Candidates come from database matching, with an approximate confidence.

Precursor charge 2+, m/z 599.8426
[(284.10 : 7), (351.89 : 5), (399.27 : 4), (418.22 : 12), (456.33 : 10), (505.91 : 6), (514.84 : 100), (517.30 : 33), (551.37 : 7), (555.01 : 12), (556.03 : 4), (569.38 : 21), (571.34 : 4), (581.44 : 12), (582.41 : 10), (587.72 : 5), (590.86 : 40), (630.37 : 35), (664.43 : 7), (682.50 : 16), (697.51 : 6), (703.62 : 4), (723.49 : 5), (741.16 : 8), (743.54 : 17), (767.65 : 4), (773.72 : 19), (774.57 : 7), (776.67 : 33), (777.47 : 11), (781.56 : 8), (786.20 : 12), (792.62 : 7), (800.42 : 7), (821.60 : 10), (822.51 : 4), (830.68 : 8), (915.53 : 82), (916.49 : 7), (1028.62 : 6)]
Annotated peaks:
284.10 b(3)
399.27 b(4)
418.22 y(3)
456.33 b(5)
505.91 y(9)-H2O++
514.84 y(9)++
517.30 y(4)
551.37 b(6)-H2O
569.38 b(6)
571.34 y(10)++
590.86 parent-H2O++
630.37 y(5)
664.43 b(7)-H2O
682.50 b(7)
743.54 y(6)
781.56 b(8)
800.42 y(7)
915.53 y(8)
916.49 y(8) isotope
1028.62 y(9)
Top candidate: GLIN[Deamidated]GLIVNER 99%
PTMs: deamidation on N4 | Formula: C52H91N15O17 | Calculated mass: 1197.6717 Da | Precursor mass error: -0.9 ppm | Backbone bonds with an ion: 8 of 10 | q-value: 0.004 | Neutral mass: 1197.671 Da | Order taken from the database: N9-R11

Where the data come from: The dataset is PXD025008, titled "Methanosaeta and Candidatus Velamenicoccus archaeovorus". Recorded for this sample: run type: fraction series; organism: Methanosaeta and Candidatus Velamenicoccus archaeovorus (enrichment culture); material: cells; medium: methanogenic medium with limonene as carbon source; fraction: gel slice 10. Digested with trypsin. Fragment spectra were generated by CID and measured on LTQ Orbitrap Velos. Fragments were measured at unit resolution, so match them within 0.5 m/z.